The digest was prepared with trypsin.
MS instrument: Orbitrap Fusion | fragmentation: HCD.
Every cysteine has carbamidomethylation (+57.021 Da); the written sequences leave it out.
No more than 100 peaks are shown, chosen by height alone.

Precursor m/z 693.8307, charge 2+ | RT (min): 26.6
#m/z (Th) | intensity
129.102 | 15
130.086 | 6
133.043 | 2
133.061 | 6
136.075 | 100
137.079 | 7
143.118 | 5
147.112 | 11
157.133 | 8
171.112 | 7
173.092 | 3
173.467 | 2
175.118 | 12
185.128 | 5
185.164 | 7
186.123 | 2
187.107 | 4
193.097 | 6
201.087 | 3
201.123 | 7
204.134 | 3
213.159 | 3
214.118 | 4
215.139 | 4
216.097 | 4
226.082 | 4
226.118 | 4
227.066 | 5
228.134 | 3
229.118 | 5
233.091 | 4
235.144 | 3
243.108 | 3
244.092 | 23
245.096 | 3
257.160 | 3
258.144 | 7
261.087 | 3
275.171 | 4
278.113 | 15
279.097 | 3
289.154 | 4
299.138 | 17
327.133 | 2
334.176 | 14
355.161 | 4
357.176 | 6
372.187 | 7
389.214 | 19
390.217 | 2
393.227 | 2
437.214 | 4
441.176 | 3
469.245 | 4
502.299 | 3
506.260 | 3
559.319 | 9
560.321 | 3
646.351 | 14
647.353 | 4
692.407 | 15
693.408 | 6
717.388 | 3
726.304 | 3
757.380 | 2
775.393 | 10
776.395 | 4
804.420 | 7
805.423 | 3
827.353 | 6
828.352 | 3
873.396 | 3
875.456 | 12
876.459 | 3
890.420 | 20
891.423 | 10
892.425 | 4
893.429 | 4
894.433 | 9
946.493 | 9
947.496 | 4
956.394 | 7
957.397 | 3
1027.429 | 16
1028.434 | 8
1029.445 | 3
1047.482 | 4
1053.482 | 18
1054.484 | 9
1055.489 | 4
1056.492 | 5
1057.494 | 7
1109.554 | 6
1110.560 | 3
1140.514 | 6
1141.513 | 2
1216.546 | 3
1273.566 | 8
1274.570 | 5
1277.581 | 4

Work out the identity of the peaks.
mz,ion
147.112,y1
275.171,y2
389.214,y3
502.299,y4
559.319,y5
646.351,y6
775.393,y7
890.420,y8
1053.482,y9
1216.546,y10
1273.566,y11
171.112,b2
334.176,b3
129.102,y1-H2O
130.086,y1-NH3
257.160,y2-H2O
258.144,y2-NH3
372.187,y3-NH3
757.380,y7-H2O
873.396,y8-NH3
143.118,a2
228.134,int IN
243.108,int NQ
279.097,int YD
299.138,int YY-CO
327.133,int YY
136.075,immonium Y
137.079,immonium Y iso1
390.217,y3 iso1
560.321,y5 iso1
647.353,y6 iso1
776.395,y7 iso1
891.423,y8 iso1
892.425,y8 iso2
893.429,y8 iso3
1054.484,y9 iso1
1055.489,y9 iso2
1056.492,y9 iso3
1274.570,y11 iso1

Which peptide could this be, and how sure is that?
LGYYDESGINQK
Match confidence: 0.99

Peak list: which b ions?
b2 and b3.

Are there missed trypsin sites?
Missed cleavages: none.

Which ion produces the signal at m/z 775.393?
The peak at m/z 775.393 is y7: the last 7 residues (ESGINQK), charge 1+.

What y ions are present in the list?
y1, y2, y3, y4, y5, y6, y7, y8, y9, y10 and y11.